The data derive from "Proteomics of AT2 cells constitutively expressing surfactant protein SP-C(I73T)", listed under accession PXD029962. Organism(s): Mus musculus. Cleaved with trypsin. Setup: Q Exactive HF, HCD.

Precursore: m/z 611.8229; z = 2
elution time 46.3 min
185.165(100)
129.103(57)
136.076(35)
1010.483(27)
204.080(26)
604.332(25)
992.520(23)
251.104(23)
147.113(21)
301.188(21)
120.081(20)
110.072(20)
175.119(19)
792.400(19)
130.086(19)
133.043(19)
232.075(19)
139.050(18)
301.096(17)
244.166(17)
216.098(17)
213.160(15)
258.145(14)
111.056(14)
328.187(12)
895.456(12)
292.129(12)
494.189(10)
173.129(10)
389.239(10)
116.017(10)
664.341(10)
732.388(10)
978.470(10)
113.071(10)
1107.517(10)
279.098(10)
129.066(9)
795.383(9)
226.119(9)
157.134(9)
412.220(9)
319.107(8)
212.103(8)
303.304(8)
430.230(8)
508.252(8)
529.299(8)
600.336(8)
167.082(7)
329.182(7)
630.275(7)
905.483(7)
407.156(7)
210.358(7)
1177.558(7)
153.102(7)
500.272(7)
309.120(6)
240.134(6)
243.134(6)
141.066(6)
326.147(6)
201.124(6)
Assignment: LVDYQSQLEK (firm, 99%)
Modified residues: none
Elemental formula: C54H87N13O19
Matched intensity: 41%
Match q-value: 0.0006
From protein: Utrophin (Utrn, E9Q6R7)
Location: 1099-1108
Organism: Mus musculus
Residues whose order the peaks leave open: L1-V2, S6-Q7, L8-E9
Fragment ions: 129.10 (y1-H2O); 130.09 (y1-NH3); 136.08 (imm(Y)); 147.11 (y1); 185.17 (a2); 213.16 (b2); 258.15 (y2-H2O); 328.19 (b3); 329.18 (internal-SQL); 389.24 (y3); 407.16 (internal-DYQ); 494.19 (internal-DYQS); 500.27 (y4-NH3); 604.33 (y5); 732.39 (y6); 895.46 (y7); 1010.48 (y8)